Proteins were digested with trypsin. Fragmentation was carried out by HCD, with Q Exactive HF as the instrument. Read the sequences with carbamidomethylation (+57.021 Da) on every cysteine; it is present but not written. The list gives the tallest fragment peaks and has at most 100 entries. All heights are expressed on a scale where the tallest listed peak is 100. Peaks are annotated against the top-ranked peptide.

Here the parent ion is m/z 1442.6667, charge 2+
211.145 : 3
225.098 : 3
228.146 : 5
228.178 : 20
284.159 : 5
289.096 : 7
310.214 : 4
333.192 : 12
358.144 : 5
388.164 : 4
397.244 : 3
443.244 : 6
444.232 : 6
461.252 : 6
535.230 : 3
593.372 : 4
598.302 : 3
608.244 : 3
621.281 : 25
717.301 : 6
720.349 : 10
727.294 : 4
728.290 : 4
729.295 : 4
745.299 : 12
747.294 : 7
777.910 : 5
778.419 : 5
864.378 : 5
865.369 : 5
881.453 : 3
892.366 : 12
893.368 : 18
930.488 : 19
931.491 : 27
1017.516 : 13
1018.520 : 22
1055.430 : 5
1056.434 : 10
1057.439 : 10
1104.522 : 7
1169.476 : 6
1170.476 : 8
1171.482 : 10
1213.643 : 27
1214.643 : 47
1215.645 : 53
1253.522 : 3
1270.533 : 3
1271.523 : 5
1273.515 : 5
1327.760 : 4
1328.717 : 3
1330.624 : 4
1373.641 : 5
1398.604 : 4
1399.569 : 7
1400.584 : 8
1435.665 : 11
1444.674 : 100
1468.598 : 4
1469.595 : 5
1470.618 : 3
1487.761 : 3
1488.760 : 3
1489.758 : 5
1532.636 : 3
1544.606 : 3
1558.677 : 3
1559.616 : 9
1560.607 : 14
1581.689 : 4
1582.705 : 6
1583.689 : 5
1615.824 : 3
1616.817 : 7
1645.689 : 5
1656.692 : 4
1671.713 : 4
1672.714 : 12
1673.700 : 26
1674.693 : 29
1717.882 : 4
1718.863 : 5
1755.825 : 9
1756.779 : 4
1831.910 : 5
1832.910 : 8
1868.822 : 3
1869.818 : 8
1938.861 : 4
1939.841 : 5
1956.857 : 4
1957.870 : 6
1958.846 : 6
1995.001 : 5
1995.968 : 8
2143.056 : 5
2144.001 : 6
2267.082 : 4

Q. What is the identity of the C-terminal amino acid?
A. Lysine, symbol K.

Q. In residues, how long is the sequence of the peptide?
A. The peptide is 24 residues long.

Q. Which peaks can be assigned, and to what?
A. 333.192 y2; 358.144 b3; 443.244 y3-H2O; 444.232 y3-NH3; 461.252 y3; 608.244 b5; 621.281 y4; 717.301 a6; 720.349 y5; 727.294 b6-H2O; 745.299 b6; 864.378 a7; 892.366 b7; 930.488 y7; 1017.516 y8; 1055.430 b8; 1169.476 b9; 1170.476 b9 iso1; 1171.482 b9 iso2; 1213.643 y10; 1270.533 b10; 1671.713 b14

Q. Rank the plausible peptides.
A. PMEYSHFYNTGACIPVSPLVCQWK
Confidence: high, 99%